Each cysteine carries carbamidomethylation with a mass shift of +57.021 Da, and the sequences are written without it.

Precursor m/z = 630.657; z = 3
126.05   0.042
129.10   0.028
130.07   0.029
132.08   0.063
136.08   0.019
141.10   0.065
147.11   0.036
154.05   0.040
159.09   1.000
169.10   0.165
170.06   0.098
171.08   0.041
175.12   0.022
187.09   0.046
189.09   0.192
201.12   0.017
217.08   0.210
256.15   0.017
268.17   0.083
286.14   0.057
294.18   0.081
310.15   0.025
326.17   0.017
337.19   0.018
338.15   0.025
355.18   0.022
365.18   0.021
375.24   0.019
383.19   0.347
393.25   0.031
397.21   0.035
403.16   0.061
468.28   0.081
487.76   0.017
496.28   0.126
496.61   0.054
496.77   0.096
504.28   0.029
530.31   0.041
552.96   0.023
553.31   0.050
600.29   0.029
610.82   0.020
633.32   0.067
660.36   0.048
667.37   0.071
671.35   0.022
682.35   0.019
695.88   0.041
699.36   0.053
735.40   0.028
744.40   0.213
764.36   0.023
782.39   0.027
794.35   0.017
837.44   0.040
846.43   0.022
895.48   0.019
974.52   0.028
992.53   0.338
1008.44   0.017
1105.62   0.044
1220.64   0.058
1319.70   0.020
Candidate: SEWPAVDIPLDHHVFK - confident
Modified residues: none | Formula: C89H128N22O24 | Monoisotopic mass: 1888.9472 Da | Cleavages seen: 14 of 15 | Observed mass: 1888.949 Da
Assigned peaks: 129.10 = y1-H2O, 141.10 = int PA-CO, 147.11 = y1, 159.09 = immonium W, 169.10 = int PA, 189.09 = a2, 217.08 = b2, 268.17 = int PAV, 286.14 = int AVD, 294.18 = y2, 326.17 = int DIP, 355.18 = int WPA, 383.19 = y6-NH3(2+), 393.25 = y3, 403.16 = b3, 487.76 = y8-H2O(2+), 496.28 = int PAVDI, 496.61 = y13(3+), 496.77 = y8(2+), 530.31 = y4, 553.31 = y9(2+), 600.29 = int PLDHH, 610.82 = y10(2+), 660.36 = y11(2+), 667.37 = y5, 695.88 = y12(2+), 699.36 = int PLDHHV, 735.40 = y13-H2O(2+), 744.40 = y13(2+), 782.39 = y6, 837.44 = y14(2+), 895.48 = y7, 974.52 = y8-H2O, 992.53 = y8, 1105.62 = y9, 1220.64 = y10, 1319.70 = y11
Another precursor seems to contribute: RLDMDYVDVLYCHRPDASTPIEETVR [z=5] - 175.12 = y1, 375.24 = y3, 504.28 = y4, 633.32 = y5, 794.35 = b6, 1008.44 = b8

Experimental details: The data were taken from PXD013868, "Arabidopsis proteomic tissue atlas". The sample is from Arabidopsis thaliana. Sample details: strain: Columbia-0; genotype: wild type. Protein digestion was performed with trypsin. Peptides were fragmented with HCD and the spectra were recorded on Q Exactive HF.